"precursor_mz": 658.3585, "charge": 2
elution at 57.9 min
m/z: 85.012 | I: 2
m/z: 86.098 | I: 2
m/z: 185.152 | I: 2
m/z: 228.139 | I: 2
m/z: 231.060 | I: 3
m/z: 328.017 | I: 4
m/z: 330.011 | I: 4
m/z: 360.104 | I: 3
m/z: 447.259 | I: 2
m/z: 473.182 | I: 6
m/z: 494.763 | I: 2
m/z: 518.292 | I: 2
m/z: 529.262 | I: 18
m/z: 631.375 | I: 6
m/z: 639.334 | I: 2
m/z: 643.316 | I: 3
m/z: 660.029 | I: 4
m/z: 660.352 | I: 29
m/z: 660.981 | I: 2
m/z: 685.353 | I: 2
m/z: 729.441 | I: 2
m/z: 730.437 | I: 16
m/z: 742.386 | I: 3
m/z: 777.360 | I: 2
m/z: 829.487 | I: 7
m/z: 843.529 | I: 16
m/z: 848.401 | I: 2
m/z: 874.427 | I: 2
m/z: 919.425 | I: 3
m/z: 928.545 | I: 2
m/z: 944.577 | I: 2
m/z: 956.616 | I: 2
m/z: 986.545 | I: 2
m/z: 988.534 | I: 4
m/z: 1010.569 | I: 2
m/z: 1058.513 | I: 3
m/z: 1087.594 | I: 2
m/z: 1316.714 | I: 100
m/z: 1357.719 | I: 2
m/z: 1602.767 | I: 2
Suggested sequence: DDEIIVIAGKDK, 0.99
PTMs: none
Elemental formula: C57H98N14O21
Monoisotopic mass: 1314.7031 Da
Precursor mass error: -0.5 ppm
Share of listed intensity explained: 22%
Cleavages seen: 7 of 11
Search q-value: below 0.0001
Protein: Large ribosomal subunit protein uL24 (rplX, Q3K5Z9)
Measured neutral mass: 1314.702 Da
Residues the ladder does not order: G9-K12
Matched peaks: y4 447.259, y5 518.292, y6 631.375, y7 730.437, y8 843.529, y9 956.616, b2 231.060, b3 360.104, b4 473.182, b6 685.353, immonium L/I 86.098

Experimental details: Sample origin: Pseudomonas fluorescens. Experimental condition: material: cells; medium: BHI broth; time: 24 h growth; extract: whole-cell lysate, tryptic digest. The protein sample was treated with trypsin for digestion. Instrument of acquisition: TripleTOF 6600.